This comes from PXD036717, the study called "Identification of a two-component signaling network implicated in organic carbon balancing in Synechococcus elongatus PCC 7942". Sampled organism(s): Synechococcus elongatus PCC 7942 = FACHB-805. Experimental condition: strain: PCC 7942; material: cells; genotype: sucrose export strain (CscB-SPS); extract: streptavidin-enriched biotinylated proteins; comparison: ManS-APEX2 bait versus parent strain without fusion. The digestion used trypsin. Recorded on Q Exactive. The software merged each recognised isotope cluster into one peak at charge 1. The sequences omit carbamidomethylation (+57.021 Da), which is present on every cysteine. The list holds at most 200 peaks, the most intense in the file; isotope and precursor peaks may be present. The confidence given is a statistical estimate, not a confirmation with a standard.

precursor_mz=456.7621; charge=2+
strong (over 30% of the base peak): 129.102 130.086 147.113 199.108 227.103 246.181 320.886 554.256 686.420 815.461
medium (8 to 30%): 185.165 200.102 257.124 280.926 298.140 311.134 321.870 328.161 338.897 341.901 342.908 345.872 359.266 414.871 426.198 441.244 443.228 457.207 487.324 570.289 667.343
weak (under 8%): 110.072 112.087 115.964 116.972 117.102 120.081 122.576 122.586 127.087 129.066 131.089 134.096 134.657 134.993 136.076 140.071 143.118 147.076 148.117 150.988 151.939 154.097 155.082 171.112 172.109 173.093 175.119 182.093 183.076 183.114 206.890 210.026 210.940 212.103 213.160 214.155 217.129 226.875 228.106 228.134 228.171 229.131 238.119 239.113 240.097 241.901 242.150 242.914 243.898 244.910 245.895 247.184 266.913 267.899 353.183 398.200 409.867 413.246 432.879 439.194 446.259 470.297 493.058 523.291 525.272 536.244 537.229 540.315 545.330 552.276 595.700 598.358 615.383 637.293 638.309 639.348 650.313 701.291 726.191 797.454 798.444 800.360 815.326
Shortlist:
- PEAQQLVK 0.99
Formula: C40H69N11O13
Calculated monoisotopic mass: 911.5076 Da
Precursor error: +2.2 ppm
Share of listed intensity explained: 66%
Cleavages seen: 7 of 7
Protein: Phycobiliprotein ApcE (apcE, P28035)
Residues: 220-227
Organism: Synechococcus sp.
Peptide ends: one end was not made by the enzyme
Residues the ladder does not order: none
Peak assignments: y1-H2O 129.102 | y1-NH3 130.086 | y1-NH3 iso1 131.089 | y1 147.113 | y1 iso1 148.117 | internal AQ-CO 172.109 | internal LV-CO 185.165 | a2 199.108 | internal AQ 200.102 | internal LV 213.160 | internal QL-CO 214.155 | b2 227.103 | b2 iso1 228.106 | y2-H2O 228.171 | internal QQ-CO 229.131 | internal QL 242.150 | y2 246.181 | y2 iso1 247.184 | internal QQ 257.124 | b3 298.140 | internal AQQ 328.161 | y3 359.266 | a4 398.200 | b4 426.198 | internal AQQL 441.244 | internal EAQQ 457.207 | y4-NH3 470.297 | y4 487.324 | b5-H2O 536.244 | b5-NH3 537.229 | b5 554.256 | y5-NH3 598.358 | y5 615.383 | a6 639.348 | b6-NH3 650.313 | b6 667.343 | y6 686.420 | y7-H2O 797.454 | y7 815.461